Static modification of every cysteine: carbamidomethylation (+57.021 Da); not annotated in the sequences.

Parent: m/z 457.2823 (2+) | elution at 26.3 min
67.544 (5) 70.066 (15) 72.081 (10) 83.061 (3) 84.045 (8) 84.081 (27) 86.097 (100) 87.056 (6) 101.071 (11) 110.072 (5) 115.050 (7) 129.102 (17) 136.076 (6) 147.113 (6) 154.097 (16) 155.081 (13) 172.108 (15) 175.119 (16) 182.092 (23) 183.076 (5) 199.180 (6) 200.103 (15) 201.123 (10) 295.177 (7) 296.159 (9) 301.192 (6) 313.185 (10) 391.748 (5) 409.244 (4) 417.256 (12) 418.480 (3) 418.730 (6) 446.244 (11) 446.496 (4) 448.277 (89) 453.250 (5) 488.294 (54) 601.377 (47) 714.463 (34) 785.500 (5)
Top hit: QALLAK[+114.0429]R (confidence 99%)
Molecular formula: C39H72N14O11
Theoretical neutral mass: 912.5505 Da
Explained intensity: 72%
Cleavages seen: 6 of 6
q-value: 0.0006
Protein: Large ribosomal subunit protein uL30-like 1 (Rpl7l1, Q9D8M4)
Protein positions: 34-40
Precursor neutral mass: 912.550 Da
Order taken from the database: none
Peak identities:
67.544 (5)(?) 70.066 (15)(?) 72.081 (10)(?) 83.061 (3)(?) 84.045 (8)(Imm-Q-NH3) 84.081 (27)(?) 86.097 (100)(Imm-L/I) 87.056 (6)(?) 101.071 (11)(a1) 110.072 (5)(?) 115.050 (7)(?) 129.102 (17)(?) 136.076 (6)(?) 147.113 (6)(?) 154.097 (16)(?) 155.081 (13)(?) 172.108 (15)(a2) 175.119 (16)(y1) 182.092 (23)(b2-H2O) 183.076 (5)(b2-NH3) 199.180 (6)(?) 200.103 (15)(b2) 201.123 (10)(?) 295.177 (7)(b3-H2O) 296.159 (9)(b3-NH3) 301.192 (6)(y4^2) 313.185 (10)(b3) 391.748 (5)(?) 409.244 (4)(b4-NH3) 417.256 (12)(y2) 418.480 (3)(?) 418.730 (6)(?) 446.244 (11)(?) 446.496 (4)(?) 448.277 (89)(p-H2O^2) 453.250 (5)(?) 488.294 (54)(y3) 601.377 (47)(y4) 714.463 (34)(y5) 785.500 (5)(y6)

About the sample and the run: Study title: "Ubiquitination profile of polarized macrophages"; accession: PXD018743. The origin of the sample is Mus musculus. The sample: material: macrophages; treatment: interleukin-4; extract: K-ε-GG ubiquitin remnant peptide enrichment. Digestion of the proteins employed trypsin. Instrument used: Q Exactive. Fragmentation used: HCD.